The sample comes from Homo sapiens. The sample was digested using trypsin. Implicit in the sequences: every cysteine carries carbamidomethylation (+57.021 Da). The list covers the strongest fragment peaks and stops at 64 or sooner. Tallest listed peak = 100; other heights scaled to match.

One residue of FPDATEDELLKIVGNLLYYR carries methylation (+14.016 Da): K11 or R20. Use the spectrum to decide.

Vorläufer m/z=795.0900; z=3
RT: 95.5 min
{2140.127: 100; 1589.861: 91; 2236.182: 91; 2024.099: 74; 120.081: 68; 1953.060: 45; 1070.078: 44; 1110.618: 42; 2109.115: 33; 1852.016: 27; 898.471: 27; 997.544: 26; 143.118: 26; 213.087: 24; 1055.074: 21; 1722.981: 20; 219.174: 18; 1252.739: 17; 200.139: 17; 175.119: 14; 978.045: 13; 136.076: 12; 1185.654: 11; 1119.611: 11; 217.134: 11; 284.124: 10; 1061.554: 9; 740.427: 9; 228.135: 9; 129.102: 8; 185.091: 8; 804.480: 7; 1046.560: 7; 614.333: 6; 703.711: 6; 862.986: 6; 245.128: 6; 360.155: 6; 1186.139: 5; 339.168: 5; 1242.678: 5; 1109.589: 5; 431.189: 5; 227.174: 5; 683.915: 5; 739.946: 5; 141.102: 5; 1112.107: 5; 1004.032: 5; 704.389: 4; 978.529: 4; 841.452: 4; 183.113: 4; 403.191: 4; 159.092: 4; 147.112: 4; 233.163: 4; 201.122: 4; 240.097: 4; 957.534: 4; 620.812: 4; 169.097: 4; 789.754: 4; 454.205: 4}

K11 accounts for y7 at 898.471, y8 at 997.544 and y9 at 1110.618, which R20 cannot do. Modification site K11, peptide FPDATEDELLK(me)IVGNLLYYR.

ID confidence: very likely, 90%
Fragment annotation: 2236.182 (y19), 2024.099 (y17), 120.081 (F immonium), 1953.060 (y16), 1070.078 (y18²⁺), 1110.618 (y9), 1852.016 (y15), 898.471 (y7), 997.544 (y8), 213.087 (internal-PD), 1722.981 (y14), 1252.739 (y10), 200.139 (internal-NL-CO), 175.119 (y1), 136.076 (Y immonium), 217.134 (a2), 284.124 (internal-PDA), 1061.554 (y18-NH3²⁺), 228.135 (internal-NL), 185.091 (internal-PD-CO), 804.480 (y13²⁺), 614.333 (y4), 245.128 (b2), 360.155 (b3), 1109.589 (y19-H2O²⁺), 431.189 (b4), 227.174 (internal-LL), 739.946 (y12²⁺), 1004.032 (y17-NH3²⁺), 841.452 (y6)